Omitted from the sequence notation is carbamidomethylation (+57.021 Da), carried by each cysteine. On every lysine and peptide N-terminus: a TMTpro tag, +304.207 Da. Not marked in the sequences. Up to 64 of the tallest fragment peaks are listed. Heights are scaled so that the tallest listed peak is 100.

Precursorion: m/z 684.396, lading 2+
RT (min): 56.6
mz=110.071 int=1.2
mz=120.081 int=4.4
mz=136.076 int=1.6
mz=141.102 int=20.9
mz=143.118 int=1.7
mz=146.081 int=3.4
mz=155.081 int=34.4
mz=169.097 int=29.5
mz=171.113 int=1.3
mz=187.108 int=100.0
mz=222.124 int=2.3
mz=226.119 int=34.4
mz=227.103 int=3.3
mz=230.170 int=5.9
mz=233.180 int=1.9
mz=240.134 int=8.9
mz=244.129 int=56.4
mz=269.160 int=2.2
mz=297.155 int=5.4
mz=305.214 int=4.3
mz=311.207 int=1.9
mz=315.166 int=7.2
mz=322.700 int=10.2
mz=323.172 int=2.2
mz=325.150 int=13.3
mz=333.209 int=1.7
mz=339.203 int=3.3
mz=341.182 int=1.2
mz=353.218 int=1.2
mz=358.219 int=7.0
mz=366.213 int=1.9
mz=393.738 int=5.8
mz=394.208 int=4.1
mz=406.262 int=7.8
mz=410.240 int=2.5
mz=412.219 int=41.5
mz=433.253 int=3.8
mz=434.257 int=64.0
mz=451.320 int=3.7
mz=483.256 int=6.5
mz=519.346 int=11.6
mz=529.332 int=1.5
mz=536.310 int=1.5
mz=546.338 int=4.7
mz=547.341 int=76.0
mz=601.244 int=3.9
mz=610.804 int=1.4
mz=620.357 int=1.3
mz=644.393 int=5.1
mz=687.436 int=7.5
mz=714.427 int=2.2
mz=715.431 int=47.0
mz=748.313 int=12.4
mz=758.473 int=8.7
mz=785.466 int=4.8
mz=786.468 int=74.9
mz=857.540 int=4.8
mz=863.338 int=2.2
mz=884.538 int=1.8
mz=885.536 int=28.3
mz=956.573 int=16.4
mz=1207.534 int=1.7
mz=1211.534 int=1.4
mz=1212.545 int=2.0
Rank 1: ELPAAVAPAGPA - 99%
Chemical formula: C56[13C]7H103N13[15N]2O18; Theoretical neutral mass: 1366.7781 Da; Share of listed intensity explained: 83%; Cleavages seen: 10 of 11; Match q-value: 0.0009; Protein: 6-phosphogluconolactonase (PGLS, O95336); Position in protein: 57-68; Measured neutral mass: 1366.777 Da
Annotated peaks: 143.118 [AV-28 internal]; 155.081 [GP internal]; 169.097 [y2-18]; 171.113 [AV internal]; 187.108 [y2]; 226.119 [y3-18]; 240.134 [PAA internal]; 244.129 [y3]; 297.155 [y4-18]; 305.214 [cleaved tag]; 315.166 [y4]; 323.172 [PAGP internal]; 339.203 [PAAV internal]; 353.218 [LPAA internal]; 406.262 [a1]; 410.240 [PAAVA internal]; 412.219 [y5]; 434.257 [b1]; 483.256 [y6]; 519.346 [a2]; 529.332 [b2-18]; 547.341 [b2]; 644.393 [b3]; 687.436 [a4]; 715.431 [b4]; 758.473 [a5]; 786.468 [b5]; 857.540 [a6]; 885.536 [b6]; 956.573 [b7]

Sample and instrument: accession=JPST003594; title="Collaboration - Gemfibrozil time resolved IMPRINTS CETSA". Sample source (organism): Homo sapiens. The sample: strain: PC3; fraction: 5. Enzymatic digestion was performed using trypsin. The spectra come from Q Exactive, and fragmentation was by HCD.